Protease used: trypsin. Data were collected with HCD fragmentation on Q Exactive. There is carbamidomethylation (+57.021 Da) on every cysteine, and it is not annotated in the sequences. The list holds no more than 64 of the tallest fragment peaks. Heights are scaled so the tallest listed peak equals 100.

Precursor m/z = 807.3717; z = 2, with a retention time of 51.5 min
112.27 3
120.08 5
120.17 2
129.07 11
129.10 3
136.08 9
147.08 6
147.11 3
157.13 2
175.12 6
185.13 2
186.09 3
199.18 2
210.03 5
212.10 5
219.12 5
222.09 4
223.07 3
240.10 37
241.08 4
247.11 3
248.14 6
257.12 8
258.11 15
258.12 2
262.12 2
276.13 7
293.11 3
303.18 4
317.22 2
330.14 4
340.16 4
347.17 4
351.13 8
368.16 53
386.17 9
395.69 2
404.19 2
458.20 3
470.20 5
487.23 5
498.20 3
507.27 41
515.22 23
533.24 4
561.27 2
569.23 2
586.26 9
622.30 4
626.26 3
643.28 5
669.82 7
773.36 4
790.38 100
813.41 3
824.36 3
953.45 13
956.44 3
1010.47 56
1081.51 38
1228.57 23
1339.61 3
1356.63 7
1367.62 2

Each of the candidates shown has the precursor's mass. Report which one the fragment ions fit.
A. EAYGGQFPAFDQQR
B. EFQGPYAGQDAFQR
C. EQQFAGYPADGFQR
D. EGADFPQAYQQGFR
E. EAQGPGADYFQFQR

Select C (EQQFAGYPADGFQR). Matched ions (b and y): 2 for A, 2 for B, 15 for C, 4 for D and 4 for E.

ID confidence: 99%
Fragment ions:
| m/z | ion |
|---|---|
| 790.38 | y7 |
| 1010.47 | y9 |
| 368.16 | b3-H2O |
| 507.27 | y4 |
| 1081.51 | y10 |
| 240.10 | b2-H2O |
| 515.22 | b4-H2O |
| 1228.57 | y11 |
| 258.11 | b2 |
| 953.45 | y8 |
| 129.07 | int. AG |
| 386.17 | b3 |
| 586.26 | b5-H2O |
| 136.08 | imm(Y) |
| 257.12 | int. QQ |
| 1356.63 | y12 |
| 276.13 | int. QF |
| 669.82 | y12-H2O^2+ |
| 175.12 | y1 |
| 248.14 | int. QF-CO |
| 643.28 | b6-H2O |
| 120.08 | imm(F) |
| 347.17 | int. QFA |
| 241.08 | b2-NH3 |
| 773.36 | y7-NH3 |
| 303.18 | y2 |
| 622.30 | y5 |
| 533.24 | b4 |
| 1339.61 | y12-NH3 |
| 824.36 | b7 |
| 404.19 | int. QQF |
| 395.69 | y7^2+ |